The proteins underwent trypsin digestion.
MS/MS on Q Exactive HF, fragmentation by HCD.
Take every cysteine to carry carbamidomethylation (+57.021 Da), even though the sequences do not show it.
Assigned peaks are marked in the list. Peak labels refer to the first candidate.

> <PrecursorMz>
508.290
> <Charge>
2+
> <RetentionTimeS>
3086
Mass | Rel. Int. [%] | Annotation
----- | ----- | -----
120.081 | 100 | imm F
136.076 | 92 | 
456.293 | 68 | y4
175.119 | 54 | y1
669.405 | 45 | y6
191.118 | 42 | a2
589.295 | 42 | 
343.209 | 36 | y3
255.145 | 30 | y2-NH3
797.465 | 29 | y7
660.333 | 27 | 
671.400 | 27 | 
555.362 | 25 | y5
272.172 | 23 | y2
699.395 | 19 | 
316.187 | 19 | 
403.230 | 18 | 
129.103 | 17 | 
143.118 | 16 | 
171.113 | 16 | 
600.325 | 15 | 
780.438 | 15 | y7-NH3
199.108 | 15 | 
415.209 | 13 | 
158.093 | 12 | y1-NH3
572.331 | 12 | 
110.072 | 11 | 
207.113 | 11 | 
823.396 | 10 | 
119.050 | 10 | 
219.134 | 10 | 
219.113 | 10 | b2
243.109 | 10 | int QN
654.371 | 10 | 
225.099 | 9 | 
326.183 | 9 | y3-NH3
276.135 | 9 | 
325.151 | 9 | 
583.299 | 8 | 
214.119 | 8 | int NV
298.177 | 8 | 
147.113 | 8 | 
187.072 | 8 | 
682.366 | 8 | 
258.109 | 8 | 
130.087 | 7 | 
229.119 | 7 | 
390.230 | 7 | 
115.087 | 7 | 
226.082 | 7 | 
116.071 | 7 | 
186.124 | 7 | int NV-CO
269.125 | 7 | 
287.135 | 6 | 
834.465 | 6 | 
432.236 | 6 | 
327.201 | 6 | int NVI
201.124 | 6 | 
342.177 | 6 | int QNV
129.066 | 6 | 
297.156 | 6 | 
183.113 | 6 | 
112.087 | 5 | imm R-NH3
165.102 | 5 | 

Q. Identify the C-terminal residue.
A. R = arginine.

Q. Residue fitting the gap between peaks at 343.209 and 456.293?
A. Gap: 113.084 | Match: leucine or isoleucine (L/I) | Residue mass: 113.084

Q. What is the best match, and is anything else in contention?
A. AFQNVIAPR [99%]
Probable second peptide in the scan: QFRPAVYAGEVER/3 at m/z 507.93, with b2 at 276.135, y3 at 403.230, b3 at 432.236, y5 at 589.295, b5 at 600.325, y6 at 660.333, b6 at 699.395, y7 at 823.396